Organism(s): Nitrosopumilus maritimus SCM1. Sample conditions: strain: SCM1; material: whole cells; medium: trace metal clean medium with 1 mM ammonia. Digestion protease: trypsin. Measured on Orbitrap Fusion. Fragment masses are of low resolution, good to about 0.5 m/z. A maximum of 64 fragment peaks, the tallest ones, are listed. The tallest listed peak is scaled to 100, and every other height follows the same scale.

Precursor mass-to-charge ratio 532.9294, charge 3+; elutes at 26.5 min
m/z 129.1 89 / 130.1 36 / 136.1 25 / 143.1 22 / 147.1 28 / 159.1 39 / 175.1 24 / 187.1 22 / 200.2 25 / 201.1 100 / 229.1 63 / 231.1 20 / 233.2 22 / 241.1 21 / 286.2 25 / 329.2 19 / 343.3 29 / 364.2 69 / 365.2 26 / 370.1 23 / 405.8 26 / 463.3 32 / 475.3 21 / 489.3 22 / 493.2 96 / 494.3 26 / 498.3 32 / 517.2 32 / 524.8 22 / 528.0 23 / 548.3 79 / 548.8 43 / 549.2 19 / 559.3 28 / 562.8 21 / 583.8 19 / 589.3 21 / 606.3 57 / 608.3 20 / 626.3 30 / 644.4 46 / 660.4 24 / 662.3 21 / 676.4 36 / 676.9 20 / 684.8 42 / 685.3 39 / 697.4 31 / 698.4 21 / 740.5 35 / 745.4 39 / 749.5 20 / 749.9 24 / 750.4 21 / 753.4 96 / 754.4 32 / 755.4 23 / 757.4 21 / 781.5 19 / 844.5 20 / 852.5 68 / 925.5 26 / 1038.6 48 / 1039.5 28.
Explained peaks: 129.1 (y1-H2O), 147.1 (y1), 159.1 (W immonium), 201.1 (a2), 229.1 (b2), 364.2 (y3), 475.3 (y4-H2O), 493.2 (y4), 494.3 (y4 iso1), 559.3 (b5), 583.8 (y9^2+), 589.3 (y5-NH3), 606.3 (y5), 608.3 (b10-H2O^2+), 684.8 (y11^2+), 745.4 (b6), 749.5 (y12^2+), 753.4 (y6), 754.4 (y6 iso1), 844.5 (b7), 852.5 (y7), 1038.6 (y8), 1039.5 (y8 iso1)
Proposed sequence: VESDKWVFIEGC[Carbamidomethyl]K 99%
Mods: carbamidomethylation on C12; Precursor mass error: +0.6 ppm; Bond coverage: 10 of 12; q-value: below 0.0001; Precursor neutral mass: 1595.766 Da